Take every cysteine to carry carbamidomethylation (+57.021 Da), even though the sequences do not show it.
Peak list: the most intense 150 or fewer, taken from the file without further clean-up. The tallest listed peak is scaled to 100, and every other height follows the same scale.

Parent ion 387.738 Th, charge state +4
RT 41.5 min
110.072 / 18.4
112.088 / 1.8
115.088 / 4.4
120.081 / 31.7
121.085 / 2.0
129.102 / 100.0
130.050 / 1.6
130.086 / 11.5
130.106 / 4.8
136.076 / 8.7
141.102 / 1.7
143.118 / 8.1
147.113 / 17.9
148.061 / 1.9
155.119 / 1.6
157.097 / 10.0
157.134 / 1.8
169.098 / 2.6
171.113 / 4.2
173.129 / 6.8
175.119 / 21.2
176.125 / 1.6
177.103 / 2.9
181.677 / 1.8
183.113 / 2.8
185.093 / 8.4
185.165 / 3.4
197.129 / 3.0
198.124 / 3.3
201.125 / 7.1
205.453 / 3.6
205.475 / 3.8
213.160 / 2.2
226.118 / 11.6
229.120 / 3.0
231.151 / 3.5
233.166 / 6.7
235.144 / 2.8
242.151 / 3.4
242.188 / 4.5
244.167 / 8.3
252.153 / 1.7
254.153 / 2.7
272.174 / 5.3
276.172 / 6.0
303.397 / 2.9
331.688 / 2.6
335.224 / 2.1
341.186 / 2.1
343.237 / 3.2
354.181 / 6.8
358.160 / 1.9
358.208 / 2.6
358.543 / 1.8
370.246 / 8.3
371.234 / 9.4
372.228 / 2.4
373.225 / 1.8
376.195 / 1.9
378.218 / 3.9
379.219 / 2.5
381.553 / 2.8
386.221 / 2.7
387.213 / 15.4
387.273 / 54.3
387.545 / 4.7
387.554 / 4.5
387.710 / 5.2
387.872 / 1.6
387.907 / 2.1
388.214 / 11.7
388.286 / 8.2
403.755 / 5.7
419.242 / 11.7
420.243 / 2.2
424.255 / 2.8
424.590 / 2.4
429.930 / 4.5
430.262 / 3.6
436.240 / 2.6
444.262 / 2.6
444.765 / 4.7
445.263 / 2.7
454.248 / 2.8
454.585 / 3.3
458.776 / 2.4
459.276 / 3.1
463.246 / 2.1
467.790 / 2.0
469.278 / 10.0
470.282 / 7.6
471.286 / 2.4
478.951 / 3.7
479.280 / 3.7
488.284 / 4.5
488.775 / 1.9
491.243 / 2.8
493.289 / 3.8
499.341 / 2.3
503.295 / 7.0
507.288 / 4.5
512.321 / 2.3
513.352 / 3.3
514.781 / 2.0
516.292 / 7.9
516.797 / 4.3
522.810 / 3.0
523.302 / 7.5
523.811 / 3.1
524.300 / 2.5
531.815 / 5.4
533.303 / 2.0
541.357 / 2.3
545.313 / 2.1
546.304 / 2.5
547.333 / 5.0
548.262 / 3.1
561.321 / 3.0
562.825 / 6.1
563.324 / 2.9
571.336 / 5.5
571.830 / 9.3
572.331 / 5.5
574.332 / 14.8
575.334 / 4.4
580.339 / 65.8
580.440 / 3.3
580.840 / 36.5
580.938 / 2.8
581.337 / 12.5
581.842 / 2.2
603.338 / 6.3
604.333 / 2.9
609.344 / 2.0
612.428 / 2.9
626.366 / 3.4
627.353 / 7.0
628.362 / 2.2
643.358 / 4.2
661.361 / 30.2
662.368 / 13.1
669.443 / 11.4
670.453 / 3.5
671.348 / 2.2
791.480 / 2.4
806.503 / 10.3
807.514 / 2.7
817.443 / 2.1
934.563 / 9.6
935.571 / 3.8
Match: LFKPQQHGIRPVK
Estimated confidence: confident
Not ruled out: none close
Mods: none | Calculated mass: 1546.9096 Da | Matched intensity: 45% | Bond coverage: 11 of 12 | Taxon: Homo sapiens | Measured neutral mass: 1546.923 Da | Residues whose order the peaks leave open: P11-V12
Matched peaks: 110.07: imm H | 112.09: imm R-NH3 | 120.08: imm F | 121.09: imm F+i | 129.10: y1-H2O | 130.09: y1-NH3 | 130.11: y1-H2O+i | 147.11: y1 | 233.17: a2 | 235.14: b4-NH3^2 | 335.22: y6^2 | 343.24: y3 | 354.18: internal-PQQ | 372.23: b3-NH3 | 373.23: internal-FKP | 403.76: y7^2 | 429.93: y11^3 | 430.26: y11^3+i | 459.28: y8-NH3^2 | 467.79: y8^2 | 469.28: b4-NH3 | 478.95: y12^3 | 499.34: y4 | 516.29: b9-H2O^2 | 516.80: b9-H2O^2+i | 523.30: y9-NH3^2 | 531.82: y9^2 | 548.26: internal-PQQHG | 571.83: y10-NH3^2 | 572.33: y10-NH3^2+i | 580.34: y10^2 | 580.84: y10^2+i | 581.34: y10^2+2i | 581.84: y10^2+3i | 612.43: y5 | 643.36: b11-NH3^2 | 669.44: y6 | 806.50: y7 | 934.56: y8 | 935.57: y8+i

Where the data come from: Origin (species): Homo sapiens. Sample conditions: material: cells; extract: anti-Flag immunoprecipitation. Proteolytic enzyme: trypsin. Fragmentation by HCD; spectra measured on Q Exactive HF.